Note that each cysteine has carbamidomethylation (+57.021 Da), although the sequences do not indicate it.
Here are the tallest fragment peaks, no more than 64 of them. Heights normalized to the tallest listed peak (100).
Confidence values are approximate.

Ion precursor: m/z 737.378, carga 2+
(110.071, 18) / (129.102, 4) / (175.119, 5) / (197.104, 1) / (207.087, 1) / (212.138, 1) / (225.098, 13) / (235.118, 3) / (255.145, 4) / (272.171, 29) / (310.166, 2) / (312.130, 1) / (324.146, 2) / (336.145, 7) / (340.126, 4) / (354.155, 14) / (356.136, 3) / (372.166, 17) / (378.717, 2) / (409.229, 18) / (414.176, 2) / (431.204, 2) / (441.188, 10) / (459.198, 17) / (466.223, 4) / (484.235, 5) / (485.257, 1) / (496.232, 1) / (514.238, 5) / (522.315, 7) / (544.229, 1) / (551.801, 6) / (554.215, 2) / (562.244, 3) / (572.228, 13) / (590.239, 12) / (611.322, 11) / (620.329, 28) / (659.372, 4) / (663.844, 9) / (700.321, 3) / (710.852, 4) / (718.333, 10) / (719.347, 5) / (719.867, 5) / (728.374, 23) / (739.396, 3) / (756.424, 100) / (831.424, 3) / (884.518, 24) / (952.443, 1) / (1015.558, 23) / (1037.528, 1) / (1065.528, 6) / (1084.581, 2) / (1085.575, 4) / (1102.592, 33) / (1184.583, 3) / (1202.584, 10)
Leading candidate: FSHSMKPHLHPR
Certainty: 99%
Also possible: none close
Modifications: none
Chemical formula: C66H100N22O15S
Monoisotopic mass: 1472.7459 Da
From protein: Lysozyme g-like protein 2 (LYG2, Q86SG7)
Residues: 23-34
Protein's organism: Homo sapiens
Stretches of unproven order: none
Matched peaks:
(110.071, 18) Imm-H / (129.102, 4) ? / (175.119, 5) y1 / (197.104, 1) internal SH-CO / (207.087, 1) internal SH-H2O / (212.138, 1) ? / (225.098, 13) internal SH / (235.118, 3) internal PH / (255.145, 4) y2-NH3 / (272.171, 29) y2 / (310.166, 2) ? / (312.130, 1) internal SHS / (324.146, 2) ? / (336.145, 7) ? / (340.126, 4) ? / (354.155, 14) b3-H2O / (356.136, 3) internal HSM / (372.166, 17) b3 / (378.717, 2) y6++ / (409.229, 18) y3 / (414.176, 2) ? / (431.204, 2) a4 / (441.188, 10) b4-H2O / (459.198, 17) b4 / (466.223, 4) ? / (484.235, 5) internal HSMK / (485.257, 1) ? / (496.232, 1) ? / (514.238, 5) ? / (522.315, 7) y4 / (544.229, 1) ? / (551.801, 6) y9++ / (554.215, 2) ? / (562.244, 3) a5 / (572.228, 13) b5-H2O / (590.239, 12) b5 / (611.322, 11) y10-H2O++ / (620.329, 28) y10++ / (659.372, 4) y5 / (663.844, 9) y11++ / (700.321, 3) b6-H2O / (710.852, 4) ? / (718.333, 10) b6 / (719.347, 5) ? / (719.867, 5) ? / (728.374, 23) precursor-H2O++ / (739.396, 3) y6-NH3 / (756.424, 100) y6 / (831.424, 3) ? / (884.518, 24) y7 / (952.443, 1) b8 / (1015.558, 23) y8 / (1037.528, 1) a9 / (1065.528, 6) b9 / (1084.581, 2) y9-H2O / (1085.575, 4) ? / (1102.592, 33) y9 / (1184.583, 3) b10-H2O / (1202.584, 10) b10

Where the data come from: Biological source: Homo sapiens. The fragments were produced by HCD.